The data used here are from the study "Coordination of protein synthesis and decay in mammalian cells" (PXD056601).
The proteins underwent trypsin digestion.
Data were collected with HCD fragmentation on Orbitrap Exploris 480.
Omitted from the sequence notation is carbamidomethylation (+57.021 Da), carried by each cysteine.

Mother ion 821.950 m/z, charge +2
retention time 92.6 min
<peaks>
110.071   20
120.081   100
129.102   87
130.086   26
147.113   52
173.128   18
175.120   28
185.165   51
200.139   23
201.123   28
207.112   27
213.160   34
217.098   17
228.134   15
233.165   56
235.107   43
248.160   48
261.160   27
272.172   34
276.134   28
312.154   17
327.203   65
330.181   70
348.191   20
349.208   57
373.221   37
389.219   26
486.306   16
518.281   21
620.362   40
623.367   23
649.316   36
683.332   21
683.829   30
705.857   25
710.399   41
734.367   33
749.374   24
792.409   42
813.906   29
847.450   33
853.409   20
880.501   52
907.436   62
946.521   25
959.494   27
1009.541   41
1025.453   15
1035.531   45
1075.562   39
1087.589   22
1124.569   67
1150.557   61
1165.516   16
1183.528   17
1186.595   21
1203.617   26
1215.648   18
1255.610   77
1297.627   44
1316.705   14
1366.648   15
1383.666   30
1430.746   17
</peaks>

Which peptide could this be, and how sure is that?
IVNLQEVLSENEKK, 99%

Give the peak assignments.
129.102 y1-18; 130.086 y1-17; 147.113 y1; 185.165 a2; 213.160 b2; 327.203 b3; 734.367 y6; 847.450 y7; 946.521 y8; 1075.562 y9; 1186.595 y10-17; 1203.617 y10; 1316.705 y11; 1430.746 y12

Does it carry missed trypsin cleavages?
1; cleavage was missed after K13.

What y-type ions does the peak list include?
y1, y6, y7, y8, y9, y10, y11 and y12.

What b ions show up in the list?
b2 and b3.

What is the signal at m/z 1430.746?
The peak at m/z 1430.746 is assigned to y12, which represents the last 12 residues (NLQEVLSENEKK), charge 1+.